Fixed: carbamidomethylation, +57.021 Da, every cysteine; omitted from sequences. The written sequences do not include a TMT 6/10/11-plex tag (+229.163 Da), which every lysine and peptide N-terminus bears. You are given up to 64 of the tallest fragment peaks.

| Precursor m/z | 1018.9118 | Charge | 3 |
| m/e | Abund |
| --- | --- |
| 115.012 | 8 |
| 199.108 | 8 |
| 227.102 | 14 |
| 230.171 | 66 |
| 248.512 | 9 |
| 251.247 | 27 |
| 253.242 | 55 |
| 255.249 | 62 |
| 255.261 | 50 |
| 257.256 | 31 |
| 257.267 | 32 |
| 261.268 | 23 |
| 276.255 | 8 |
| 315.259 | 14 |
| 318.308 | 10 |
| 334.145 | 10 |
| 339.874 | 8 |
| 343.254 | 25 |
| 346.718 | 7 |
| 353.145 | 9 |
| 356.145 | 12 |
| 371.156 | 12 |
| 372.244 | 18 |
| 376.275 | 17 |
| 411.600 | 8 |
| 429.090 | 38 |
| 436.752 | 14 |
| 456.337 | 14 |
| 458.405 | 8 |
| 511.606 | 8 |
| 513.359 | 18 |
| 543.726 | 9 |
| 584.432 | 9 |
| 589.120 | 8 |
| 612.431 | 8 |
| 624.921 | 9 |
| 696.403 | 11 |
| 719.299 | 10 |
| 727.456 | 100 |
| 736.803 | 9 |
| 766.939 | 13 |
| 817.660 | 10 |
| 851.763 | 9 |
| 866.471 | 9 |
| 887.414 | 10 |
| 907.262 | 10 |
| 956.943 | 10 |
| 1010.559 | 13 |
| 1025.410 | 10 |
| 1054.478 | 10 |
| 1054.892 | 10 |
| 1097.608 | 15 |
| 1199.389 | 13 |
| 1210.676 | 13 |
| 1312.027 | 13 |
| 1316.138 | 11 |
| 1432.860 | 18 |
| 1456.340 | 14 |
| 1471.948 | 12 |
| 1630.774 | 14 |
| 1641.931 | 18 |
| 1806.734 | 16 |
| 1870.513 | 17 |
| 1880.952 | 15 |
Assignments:
y1 +K	376.275
y11++	866.471
b1 +I	343.254
b2 +I	456.337
b3 +G	513.359
b4 +V	612.431
b5 +D	727.456
b8 +PEG	1010.559
b9 +S	1097.608
b10 +I	1210.676
a1	315.259
a4	584.432
internal-EPE	356.145
internal-PEGS	371.156
tag ion	230.171
Candidate peptides:
1. IIGVDPEGSILAEPEEINKTDK: 90%
Chemical formula: C127[13C]12H231N28[15N]3O44
Calculated mass: 3053.7105 Da
Precursor mass error: +1.0 ppm
Intensity explained: 31%
Backbone bonds with an ion: 10 of 21
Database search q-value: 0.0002
Species: Cyprinodon variegatus
Measured neutral mass: 3053.714 Da

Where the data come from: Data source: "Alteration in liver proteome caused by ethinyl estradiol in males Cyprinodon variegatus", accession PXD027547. Taxon: Cyprinodon variegatus. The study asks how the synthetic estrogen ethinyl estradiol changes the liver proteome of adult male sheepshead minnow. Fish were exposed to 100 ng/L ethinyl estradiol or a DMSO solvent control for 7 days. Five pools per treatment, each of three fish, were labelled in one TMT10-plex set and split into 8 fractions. Sample conditions: run type: fraction series; material: liver; sex: male; TMT mix: 5 ethinyl estradiol 100 ng/L pools and 5 solvent control (DMSO) pools; time: 7 days exposure. Protease used: trypsin. Note that the instrument was LTQ Orbitrap Elite.